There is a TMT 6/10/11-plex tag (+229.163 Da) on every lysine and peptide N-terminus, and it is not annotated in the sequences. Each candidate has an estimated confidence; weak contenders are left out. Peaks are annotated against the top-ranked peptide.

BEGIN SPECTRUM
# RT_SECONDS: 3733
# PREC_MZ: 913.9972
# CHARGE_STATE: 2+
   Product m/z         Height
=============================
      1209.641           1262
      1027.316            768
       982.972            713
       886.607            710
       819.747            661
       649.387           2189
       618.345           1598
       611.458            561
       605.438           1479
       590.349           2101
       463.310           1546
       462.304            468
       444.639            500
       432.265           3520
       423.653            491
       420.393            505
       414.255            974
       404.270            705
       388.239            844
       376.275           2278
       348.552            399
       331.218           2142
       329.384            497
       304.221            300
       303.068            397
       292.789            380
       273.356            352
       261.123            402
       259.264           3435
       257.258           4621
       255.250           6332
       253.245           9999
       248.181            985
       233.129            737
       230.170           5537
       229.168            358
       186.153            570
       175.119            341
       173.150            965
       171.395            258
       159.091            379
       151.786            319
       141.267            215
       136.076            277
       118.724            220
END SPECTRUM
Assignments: 376.275 = y1; 463.310 = y2; 649.387 = y3; 1209.641 = y9; 331.218 = b1; 432.265 = b2; 618.345 = b3; 414.255 = b2-H2O; 404.270 = a2; 590.349 = a3; 136.076 = immonium Y; 159.091 = immonium W; 230.170 = intact tag
Proposed sequence: TTWPYGSGVWSK (secure)
Mods: only the fixed ones; Chemical formula: C81[13C]8H129N17[15N]2O22; Monoisotopic mass: 1825.9769 Da; Bond coverage: 6 of 11

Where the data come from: The sample is from Lathyrus oleraceus subsp. oleraceus. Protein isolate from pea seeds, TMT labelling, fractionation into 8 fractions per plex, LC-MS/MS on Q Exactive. The sample: material: seed protein isolate. Peptides were generated by digestion with trypsin. Instrument of acquisition: Q Exactive.